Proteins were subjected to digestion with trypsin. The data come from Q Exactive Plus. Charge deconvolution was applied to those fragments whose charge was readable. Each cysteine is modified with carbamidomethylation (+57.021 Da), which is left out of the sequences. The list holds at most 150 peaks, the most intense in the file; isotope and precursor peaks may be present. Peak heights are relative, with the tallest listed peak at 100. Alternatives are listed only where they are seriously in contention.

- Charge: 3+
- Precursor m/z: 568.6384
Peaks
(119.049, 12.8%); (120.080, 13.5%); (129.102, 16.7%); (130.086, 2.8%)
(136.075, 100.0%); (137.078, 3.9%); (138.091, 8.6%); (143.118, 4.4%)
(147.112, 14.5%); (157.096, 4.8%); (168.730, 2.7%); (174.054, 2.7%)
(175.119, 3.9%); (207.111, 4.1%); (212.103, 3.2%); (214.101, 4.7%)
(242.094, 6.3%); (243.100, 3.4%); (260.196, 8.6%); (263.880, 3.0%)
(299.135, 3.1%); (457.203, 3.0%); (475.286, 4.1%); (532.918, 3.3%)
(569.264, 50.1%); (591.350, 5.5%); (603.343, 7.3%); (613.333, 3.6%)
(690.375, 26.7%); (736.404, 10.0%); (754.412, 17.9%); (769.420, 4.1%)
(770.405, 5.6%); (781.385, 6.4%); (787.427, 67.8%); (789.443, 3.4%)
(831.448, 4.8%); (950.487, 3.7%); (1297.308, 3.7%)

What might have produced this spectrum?
#1 KFITTYYPSQSGALK (99%)

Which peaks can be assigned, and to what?
  147.112 y1+
  260.196 y2+
  475.286 y5+
  603.343 y6+
  690.375 y7+
  787.427 y8+
  950.487 y9+
  591.350 b5+
  754.412 b6+
  129.102 y1-H2O+
  130.086 y1-NH3+
  769.420 y8-H2O+
  770.405 y8-NH3+
  736.404 b6-H2O+
  457.203 internal PSQSG
  120.080 imm(F)
  136.075 imm(Y)
  137.078 imm(Y) iso1

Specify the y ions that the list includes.
y1, y2, y5, y6, y7, y8 and y9.

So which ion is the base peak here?
m/z 136.075 is identified as imm(Y), representing the immonium ion of tyrosine.

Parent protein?
Uncharacterized protein (SAMN05444388_101867, A0A1M5HHU3), residues 125 to 139.

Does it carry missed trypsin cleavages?
The enzyme failed to cut after K1, giving a count of 1.